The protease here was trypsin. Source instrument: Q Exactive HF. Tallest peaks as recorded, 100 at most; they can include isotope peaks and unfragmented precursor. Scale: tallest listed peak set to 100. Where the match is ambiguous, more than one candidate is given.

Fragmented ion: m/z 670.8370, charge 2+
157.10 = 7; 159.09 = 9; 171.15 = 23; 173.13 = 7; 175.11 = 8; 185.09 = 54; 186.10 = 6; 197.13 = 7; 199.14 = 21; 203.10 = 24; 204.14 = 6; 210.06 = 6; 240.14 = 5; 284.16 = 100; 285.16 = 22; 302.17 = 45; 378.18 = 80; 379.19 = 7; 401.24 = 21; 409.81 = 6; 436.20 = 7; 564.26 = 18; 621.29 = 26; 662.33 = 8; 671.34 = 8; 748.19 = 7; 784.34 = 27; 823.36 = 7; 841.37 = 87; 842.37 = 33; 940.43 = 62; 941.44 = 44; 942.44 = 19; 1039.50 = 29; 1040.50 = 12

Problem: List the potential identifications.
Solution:
1. TTVVVGYGWC[Propionamide]GK | 0.90

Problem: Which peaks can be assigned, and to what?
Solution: 204.14 y2, 378.18 y3, 564.26 y4, 621.29 y5, 784.34 y6, 841.37 y7, 940.43 y8, 1039.50 y9, 203.10 b2, 302.17 b3, 401.24 b4, 185.09 b2-H2O, 284.16 b3-H2O, 175.11 a2, 662.33 precursor-NH3++, 157.10 int(VG), 171.15 int(VV-CO), 199.14 int(VV), 159.09 W immonium, 186.10 b2-H2O iso1, 285.16 b3-H2O iso1, 379.19 y3 iso1, 842.37 y7 iso1, 941.44 y8 iso1, 942.44 y8 iso2, 1040.50 y9 iso1

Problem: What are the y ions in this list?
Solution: y2, y3, y4, y5, y6, y7, y8 and y9.